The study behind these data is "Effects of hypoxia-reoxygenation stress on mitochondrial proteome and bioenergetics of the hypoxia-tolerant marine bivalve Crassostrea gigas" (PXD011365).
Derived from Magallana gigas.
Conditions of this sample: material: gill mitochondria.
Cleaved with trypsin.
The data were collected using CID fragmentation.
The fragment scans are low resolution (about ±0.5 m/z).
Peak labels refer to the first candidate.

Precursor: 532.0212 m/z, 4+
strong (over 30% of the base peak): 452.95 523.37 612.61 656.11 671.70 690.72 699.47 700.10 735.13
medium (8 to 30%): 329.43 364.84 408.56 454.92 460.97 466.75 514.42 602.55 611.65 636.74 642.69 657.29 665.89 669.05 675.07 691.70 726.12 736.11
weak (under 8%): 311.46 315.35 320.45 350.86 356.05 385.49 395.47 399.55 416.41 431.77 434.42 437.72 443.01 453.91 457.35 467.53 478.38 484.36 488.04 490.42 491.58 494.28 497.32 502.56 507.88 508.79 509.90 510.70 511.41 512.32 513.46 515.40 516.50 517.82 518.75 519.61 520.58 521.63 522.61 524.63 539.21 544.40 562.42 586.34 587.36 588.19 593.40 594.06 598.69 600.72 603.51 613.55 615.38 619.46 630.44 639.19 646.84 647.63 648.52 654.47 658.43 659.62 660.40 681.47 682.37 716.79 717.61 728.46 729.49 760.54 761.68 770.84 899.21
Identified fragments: 452.95 y7²⁺, 699.47 y12²⁺, 671.70 y18³⁺, 656.11 y11²⁺, 735.13 y13²⁺, 612.61 y10²⁺, 642.69 y17³⁺, 602.55 b12-H2O²⁺, 329.43 b6²⁺ or b3, 669.05 b13²⁺, 364.84 b7²⁺, 408.56 b8²⁺ or y10³⁺, 466.75 y12³⁺, 728.46 b7, 586.34 b5, 729.49 b7 13C, 457.35 b4
Matches:
1. LSKQEAASSFGDDRMLIEK | 99%
Elemental formula: C90H149N25O32S
Calculated mass: 2124.0521 Da
Intensity explained: 40%
Observed mass: 2124.056 Da